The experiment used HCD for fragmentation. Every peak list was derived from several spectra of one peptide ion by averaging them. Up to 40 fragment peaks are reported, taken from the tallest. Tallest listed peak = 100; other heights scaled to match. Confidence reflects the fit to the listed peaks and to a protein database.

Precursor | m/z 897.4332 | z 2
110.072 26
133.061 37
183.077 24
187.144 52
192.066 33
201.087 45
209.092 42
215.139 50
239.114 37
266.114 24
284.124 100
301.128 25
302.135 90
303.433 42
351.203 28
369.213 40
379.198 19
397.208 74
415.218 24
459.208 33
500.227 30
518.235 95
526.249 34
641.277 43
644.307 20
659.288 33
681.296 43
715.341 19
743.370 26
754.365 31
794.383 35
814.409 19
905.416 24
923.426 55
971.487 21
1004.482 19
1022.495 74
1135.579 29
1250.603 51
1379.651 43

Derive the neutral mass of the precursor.
Evaluating 2 × (m/z − 1.00728) gives 1792.852 Da.

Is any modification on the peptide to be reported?
Yes, list oxidation to kynurenine on W15.

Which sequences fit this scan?
EATLEDIVELYHTAW(+3.99) (prob. 99%)

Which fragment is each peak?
{"y1": 209.092, "y4": 518.235, "y5": 681.296, "y6": 794.383, "y7": 923.426, "y8": 1022.495, "y9": 1135.579, "y10": 1250.603, "y11": 1379.651, "b2": 201.087, "b3": 302.135, "b4": 415.218, "b6": 659.288, "y4-H2O": 500.227, "y7-H2O": 905.416, "y8-H2O": 1004.482, "b2-H2O": 183.077, "b3-H2O": 284.124, "b4-H2O": 397.208, "b5-H2O": 526.249, "b6-H2O": 641.277, "b7-H2O": 754.365, "internal TL-CO": 187.144, "internal TL": 215.139, "internal HT": 239.114, "internal YH": 301.128, "internal TLED": 459.208, "Imm-H": 110.072}